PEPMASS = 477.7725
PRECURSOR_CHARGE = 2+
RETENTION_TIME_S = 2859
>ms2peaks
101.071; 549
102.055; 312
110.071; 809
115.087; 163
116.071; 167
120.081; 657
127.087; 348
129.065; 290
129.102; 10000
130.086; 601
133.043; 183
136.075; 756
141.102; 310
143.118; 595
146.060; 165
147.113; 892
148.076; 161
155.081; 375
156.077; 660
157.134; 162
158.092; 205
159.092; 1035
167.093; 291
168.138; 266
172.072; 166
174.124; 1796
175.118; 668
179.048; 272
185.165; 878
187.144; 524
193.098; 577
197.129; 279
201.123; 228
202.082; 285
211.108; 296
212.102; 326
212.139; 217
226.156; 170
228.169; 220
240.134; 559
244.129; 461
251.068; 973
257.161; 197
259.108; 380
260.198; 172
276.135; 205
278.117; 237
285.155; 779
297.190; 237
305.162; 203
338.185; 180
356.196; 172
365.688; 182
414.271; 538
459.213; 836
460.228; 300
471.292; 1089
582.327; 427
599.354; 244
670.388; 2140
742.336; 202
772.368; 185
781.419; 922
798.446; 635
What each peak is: y1 +K = 147.113 | y2 +L = 260.198 | y4 +PG = 414.271 | y5 +G = 471.292 | y6 +Q = 599.354 | y7 +A = 670.388 | y8 +Q = 798.446 | b2 +[Carbamidomethyl]-VQ = 285.155 | b3 +A = 356.196 | y1-NH3 = 130.086 | y6-NH3 = 582.327 | y8-NH3 = 781.419 | b3-H2O = 338.185 | a1 = 129.102 | a2 = 257.161 | GP-CO internal = 127.087 | GP internal = 155.081 | GPG internal = 212.102 | Q immonium = 101.071
Hits:
  [Carbamidomethyl]-VQAQGPGLK (prob. 90%)
Mods: carbamidomethylation on the N-terminus
Molecular formula: C41H71N13O13
Calculated mass: 953.5294 Da
Share of listed intensity explained: 52%
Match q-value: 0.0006
Organism: Homo sapiens
Measured neutral mass: 953.530 Da
Residues whose order the peaks leave open: P6-G7

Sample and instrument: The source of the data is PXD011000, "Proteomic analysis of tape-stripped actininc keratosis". The biological source of the sample is Homo sapiens. For digestion, trypsin was used. Instrument = Q Exactive; fragmentation = HCD.